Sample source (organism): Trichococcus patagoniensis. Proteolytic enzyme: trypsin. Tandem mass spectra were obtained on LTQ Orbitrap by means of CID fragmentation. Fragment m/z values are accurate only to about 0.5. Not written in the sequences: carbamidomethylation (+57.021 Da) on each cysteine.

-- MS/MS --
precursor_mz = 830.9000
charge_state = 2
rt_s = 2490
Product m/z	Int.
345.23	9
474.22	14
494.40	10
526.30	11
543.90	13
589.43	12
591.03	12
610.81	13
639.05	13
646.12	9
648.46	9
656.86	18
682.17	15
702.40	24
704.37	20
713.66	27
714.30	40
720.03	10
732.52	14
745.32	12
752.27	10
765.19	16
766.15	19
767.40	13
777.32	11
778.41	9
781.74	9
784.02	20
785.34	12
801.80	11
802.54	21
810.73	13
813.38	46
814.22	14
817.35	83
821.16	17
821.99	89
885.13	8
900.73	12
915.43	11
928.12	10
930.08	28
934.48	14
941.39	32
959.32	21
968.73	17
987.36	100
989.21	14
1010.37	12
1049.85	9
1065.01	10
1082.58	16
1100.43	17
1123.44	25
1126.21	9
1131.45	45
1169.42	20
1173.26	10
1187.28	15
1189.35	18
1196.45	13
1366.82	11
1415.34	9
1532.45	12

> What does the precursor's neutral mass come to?
1659.785 Da, obtained as 2 × (m/z − 1.00728).

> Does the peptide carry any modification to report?
No, nothing to report.

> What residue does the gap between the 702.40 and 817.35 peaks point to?
That is a gap of 114.95, so it matches aspartate (D) (residue mass 115.03).

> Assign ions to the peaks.
345.23 y3+ +VAR, 474.22 y4+ +E, 702.40 y6+ +LD, 817.35 y7+ +D, 987.36 y9+ +GL, 494.40 y9++, 1100.43 y10+ +L, 1532.45 y14+, 959.32 b9+, 1187.28 b11+ +LD, 1415.34 b13+ +EV, 543.90 b5-NH3+, 941.39 b9-H2O+, 1169.42 b11-H2O+, 646.12 a6+, 821.99 precursor-H2O++

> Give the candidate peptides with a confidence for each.
QGMDELGLDLDEVAR, confident, 99%